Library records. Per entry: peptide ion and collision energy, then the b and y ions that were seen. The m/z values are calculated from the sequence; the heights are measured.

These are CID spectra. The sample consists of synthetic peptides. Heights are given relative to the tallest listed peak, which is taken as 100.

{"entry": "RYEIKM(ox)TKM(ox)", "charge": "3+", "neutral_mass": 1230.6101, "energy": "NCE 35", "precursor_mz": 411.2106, "mz_values": [166.053, 294.148, 335.667, 392.209, 395.196, 449.214, 469.742, 542.231, 562.298, 690.393], "intensity_values": [36, 5, 9, 100, 18, 50, 9, 32, 18, 5], "ann": ["y(1)", "y(2)", "y(5)^2", "y(6)^2", "y(3)", "b(3)", "b(7)^2", "y(4)", "b(4)", "b(5)"]}

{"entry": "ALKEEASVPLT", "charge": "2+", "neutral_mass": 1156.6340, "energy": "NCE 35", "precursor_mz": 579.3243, "mz_values": [233.150, 313.223, 330.202, 429.271, 463.253, 516.303, 519.795, 642.346, 729.378, 828.446, 845.425, 973.520, 1038.583], "intensity_values": [1, 2, 67, 11, 6, 6, 19, 13, 11, 100, 2, 3, 3], "ann": ["y(2)", "b(3)", "y(3)", "y(4)", "b(9)^2", "y(5)", "b(10)^2", "b(6)", "b(7)", "b(8)", "y(8)", "y(9)", "b(10)"]}

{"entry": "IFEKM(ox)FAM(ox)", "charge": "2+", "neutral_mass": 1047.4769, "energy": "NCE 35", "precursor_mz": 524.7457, "mz_values": [166.053, 237.090, 261.160, 330.148, 384.159, 390.202, 394.669, 406.704, 442.223, 468.204, 518.297, 531.194, 659.289, 665.333, 788.332, 812.401, 883.438, 935.400], "intensity_values": [21, 7, 34, 1, 6, 9, 2, 2, 4, 30, 1, 1, 23, 4, 100, 13, 52, 11], "ann": ["y(1)", "y(2)", "b(2)", "y(5)^2", "y(3)", "b(3)", "y(6)^2", "b(6)^2", "b(7)^2", "y(7)^2", "b(4)", "y(4)", "y(5)", "b(5)", "y(6)", "b(6)", "b(7)", "y(7)"]}